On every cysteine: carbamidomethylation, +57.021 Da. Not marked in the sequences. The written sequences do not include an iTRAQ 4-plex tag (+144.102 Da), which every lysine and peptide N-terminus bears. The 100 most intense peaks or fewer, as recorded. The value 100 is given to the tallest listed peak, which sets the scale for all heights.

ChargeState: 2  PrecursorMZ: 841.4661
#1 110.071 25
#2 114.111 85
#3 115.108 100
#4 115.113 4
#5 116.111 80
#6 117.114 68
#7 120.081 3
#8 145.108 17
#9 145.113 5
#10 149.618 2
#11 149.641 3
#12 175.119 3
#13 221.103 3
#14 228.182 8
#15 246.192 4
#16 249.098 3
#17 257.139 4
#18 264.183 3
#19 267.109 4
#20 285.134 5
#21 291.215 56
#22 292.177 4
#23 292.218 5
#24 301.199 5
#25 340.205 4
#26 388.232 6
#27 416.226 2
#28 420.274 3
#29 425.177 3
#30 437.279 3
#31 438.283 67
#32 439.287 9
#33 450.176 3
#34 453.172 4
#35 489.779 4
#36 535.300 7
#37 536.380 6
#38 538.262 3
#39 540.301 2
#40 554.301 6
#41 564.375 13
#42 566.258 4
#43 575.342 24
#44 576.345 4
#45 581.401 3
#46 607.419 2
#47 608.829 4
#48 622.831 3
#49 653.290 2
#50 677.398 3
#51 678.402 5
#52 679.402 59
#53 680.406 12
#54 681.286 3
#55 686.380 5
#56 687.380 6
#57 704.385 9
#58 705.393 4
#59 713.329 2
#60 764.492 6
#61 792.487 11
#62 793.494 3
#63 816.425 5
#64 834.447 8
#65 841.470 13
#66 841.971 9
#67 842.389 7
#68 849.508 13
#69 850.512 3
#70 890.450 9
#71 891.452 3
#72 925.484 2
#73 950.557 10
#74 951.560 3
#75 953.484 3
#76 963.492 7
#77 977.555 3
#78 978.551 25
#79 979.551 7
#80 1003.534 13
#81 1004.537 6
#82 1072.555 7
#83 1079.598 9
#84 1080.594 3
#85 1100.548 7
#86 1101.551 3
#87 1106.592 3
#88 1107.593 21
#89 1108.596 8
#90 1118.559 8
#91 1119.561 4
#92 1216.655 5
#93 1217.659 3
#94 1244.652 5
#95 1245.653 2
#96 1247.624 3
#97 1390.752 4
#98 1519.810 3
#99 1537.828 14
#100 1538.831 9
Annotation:
- 291.215: y1
- 438.283: y2
- 575.342: y3
- 704.385: y4
- 890.450: y6
- 1003.534: y7
- 1118.559: y8
- 1390.752: y9
- 292.177: b1
- 564.375: b2
- 679.402: b3
- 792.487: b4
- 849.508: b5
- 978.551: b6
- 489.779: b6 2+
- 1107.593: b7
- 554.301: b7 2+
- 1244.652: b8
- 622.831: b8 2+
- 420.274: y2-H2O
- 686.380: y4-H2O
- 1100.548: y8-H2O
- 264.183: a1
- 536.380: a2
- 764.492: a4
- 950.557: a6
- 1079.598: a7
- 1216.655: a8
- 841.470: prec 2+
- 249.098: internal EH-H2O
- 257.139: internal HF-CO
- 267.109: internal EH
- 285.134: internal HF
- 388.232: internal KD
- 453.172: internal GEEH
- 110.071: immonium H
- 120.081: immonium F
- 145.108: tag ion
- 114.111: tag reporter
- 115.108: tag reporter
- 115.113: tag reporter
- 116.111: tag reporter
- 117.114: tag reporter
- 292.218: y1 13C
- 439.287: y2 13C
- 576.345: y3 13C
- 680.406: b3 13C
- 705.393: y4 13C
- 793.494: b4 13C
- 841.971: prec 2+ 13C
- 850.512: b5 13C
- 891.452: y6 13C
- 951.560: a6 13C
- 979.551: b6 13C
- 1004.537: y7 13C
- 1080.594: a7 13C
- 1101.551: y8-H2O 13C
- 1108.596: b7 13C
- 1119.561: y8 13C
- 1217.659: a8 13C
- 1245.653: b8 13C
ID: FKDLGEEHFK, 99%
PTMs: only the fixed ones; Chemical formula: C70[13C]9H120N17[15N]3O20; Bond coverage: 9 of 9; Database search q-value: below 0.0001; Observed mass: 1680.918 Da; Order not shown by the fragments: none

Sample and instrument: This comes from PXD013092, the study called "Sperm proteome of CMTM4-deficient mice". This one is from Mus musculus. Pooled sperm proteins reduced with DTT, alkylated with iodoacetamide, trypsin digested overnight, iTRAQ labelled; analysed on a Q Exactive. The digestion used trypsin. Acquired on Q Exactive.